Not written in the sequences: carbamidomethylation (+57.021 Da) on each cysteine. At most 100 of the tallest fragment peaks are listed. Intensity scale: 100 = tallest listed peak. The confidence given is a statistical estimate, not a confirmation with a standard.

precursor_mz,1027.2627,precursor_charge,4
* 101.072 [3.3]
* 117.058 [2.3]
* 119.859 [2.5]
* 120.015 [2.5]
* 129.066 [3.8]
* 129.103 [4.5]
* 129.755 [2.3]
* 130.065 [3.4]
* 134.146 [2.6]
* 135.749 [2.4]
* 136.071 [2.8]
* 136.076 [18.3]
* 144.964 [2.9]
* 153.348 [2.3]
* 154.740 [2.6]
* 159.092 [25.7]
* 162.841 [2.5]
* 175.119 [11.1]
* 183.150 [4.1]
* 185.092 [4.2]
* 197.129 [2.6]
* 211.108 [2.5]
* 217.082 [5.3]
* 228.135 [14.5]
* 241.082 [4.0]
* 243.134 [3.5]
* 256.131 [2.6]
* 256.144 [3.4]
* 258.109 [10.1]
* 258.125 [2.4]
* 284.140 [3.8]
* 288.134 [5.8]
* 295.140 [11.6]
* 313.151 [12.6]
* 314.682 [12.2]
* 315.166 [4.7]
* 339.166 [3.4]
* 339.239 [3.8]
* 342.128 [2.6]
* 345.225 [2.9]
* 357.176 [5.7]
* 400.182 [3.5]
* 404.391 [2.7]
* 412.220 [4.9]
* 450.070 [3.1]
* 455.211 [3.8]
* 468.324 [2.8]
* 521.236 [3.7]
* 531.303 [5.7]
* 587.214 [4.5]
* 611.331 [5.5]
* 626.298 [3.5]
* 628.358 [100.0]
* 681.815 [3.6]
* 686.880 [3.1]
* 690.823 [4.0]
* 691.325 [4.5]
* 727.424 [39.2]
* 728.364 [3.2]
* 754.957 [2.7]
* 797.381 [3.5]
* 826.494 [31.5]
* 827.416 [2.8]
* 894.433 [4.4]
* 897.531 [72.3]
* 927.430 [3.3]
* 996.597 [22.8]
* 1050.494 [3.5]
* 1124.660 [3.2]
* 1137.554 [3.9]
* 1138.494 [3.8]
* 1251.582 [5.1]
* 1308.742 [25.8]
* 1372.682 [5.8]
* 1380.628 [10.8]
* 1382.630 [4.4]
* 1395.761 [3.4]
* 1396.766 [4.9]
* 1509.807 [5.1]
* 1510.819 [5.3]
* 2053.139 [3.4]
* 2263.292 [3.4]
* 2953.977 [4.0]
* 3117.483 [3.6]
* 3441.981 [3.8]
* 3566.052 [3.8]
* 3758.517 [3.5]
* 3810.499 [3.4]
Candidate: EDPIKYNDYLEVQEMTDITWLNSPSQVAVVPWGLR
Confidence: confident, 99%
Other contenders: none
Elemental formula: C186H281N45O58S
Monoisotopic mass: 4105.0143 Da
Intensity explained: 80%
Bond coverage: 17 of 34
Source protein: Klotho (KL, Q9UEF7)
Organism: Homo sapiens
Neutral mass: 4105.022 Da
Residues whose order the peaks leave open: E1-P3, K5-Y9, V12-L21, P24-S25, G33-L34
Matched peaks: 101.072 is Q immonium, 136.076 is Y immonium, 159.092 is W immonium, 175.119 is y1, 185.092 is int(SP), 197.129 is int(VP), 217.082 is a2, 228.135 is int(VQ), 243.134 is int(LE), 256.144 is int(PW-CO), 258.109 is int(QE), 284.140 is int(PW), 288.134 is int(TW), 295.140 is int(PSQ-H2O), 313.151 is int(PSQ), 314.682 is y5++, 315.166 is int(LNS), 339.166 is int(EVQ-H2O), 339.239 is int(PIK), 342.128 is b3, 345.225 is y3, 357.176 is int(EVQ), 400.182 is int(SPSQ), 412.220 is int(LNSP), 455.211 is b4, 521.236 is int(KYND), 531.303 is y4, 611.331 is y5-NH3, 626.298 is b10++, 628.358 is y5, 681.815 is b11-H2O++, 690.823 is b11++, 691.325 is b11++ isotope, 727.424 is y6, 728.364 is b6-H2O, 826.494 is y7, 897.531 is y8, 996.597 is y9, 1124.660 is y10, 1138.494 is b9, 1251.582 is b10, 1308.742 is y12, 1380.628 is b11, 1395.761 is y13, 1396.766 is y13 isotope, 1509.807 is y14, 1510.819 is y14 isotope

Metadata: The sample derives from Homo sapiens. Sample conditions: method: PRM, Q Exactive, gel band 75-150 kDa; material: recombinant human full-length alpha-Klotho protein (control). Digest: trypsin. Fragment ions were generated by HCD.